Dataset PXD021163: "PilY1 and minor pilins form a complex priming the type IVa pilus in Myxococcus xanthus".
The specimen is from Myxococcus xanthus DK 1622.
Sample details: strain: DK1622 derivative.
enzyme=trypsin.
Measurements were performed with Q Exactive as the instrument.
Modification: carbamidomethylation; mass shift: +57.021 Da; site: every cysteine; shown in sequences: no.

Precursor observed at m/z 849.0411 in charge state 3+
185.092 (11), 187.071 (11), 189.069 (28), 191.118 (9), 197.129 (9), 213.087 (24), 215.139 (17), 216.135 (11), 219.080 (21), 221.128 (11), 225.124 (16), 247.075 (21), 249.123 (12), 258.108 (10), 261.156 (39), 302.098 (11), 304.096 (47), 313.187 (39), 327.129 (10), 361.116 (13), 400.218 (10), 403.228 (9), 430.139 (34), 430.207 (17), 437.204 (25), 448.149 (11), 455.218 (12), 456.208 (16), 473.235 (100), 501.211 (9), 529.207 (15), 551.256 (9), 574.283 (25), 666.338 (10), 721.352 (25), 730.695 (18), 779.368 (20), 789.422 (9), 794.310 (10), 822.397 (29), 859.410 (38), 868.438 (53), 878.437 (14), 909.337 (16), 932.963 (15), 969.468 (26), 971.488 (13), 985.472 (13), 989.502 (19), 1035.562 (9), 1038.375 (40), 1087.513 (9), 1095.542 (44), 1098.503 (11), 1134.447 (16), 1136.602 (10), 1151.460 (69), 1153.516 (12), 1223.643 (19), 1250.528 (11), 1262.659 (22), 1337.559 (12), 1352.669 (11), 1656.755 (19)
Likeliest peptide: GMDADSPSKPFGGAEEFTFTPDNK (probable, 90%)
Mods: none | Formula: C111H161N27O40S | Calculated mass: 2544.1115 Da | Precursor error: -3.9 ppm | Intensity explained: 35% | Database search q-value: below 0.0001 | Source protein: Peptidase, S9C (Acylaminoacyl-peptidase) subfamily (MXAN_6601, Q1CY03) | Position in protein: 261-284 | Measured neutral mass: 2544.101 Da
Annotation:
189.069,b(2)
258.108,int GAE
261.156,y(2)
302.098,int DAD
304.096,b(3)
313.187,int PSK
327.129,int PDN
400.218,int SPSK
430.207,int PFGGA
456.208,y(4)-NH3
473.235,y(4)
574.283,y(5)
721.352,y(6)
822.397,y(7)
969.468,y(8)
1098.503,y(9)
1656.755,y(15)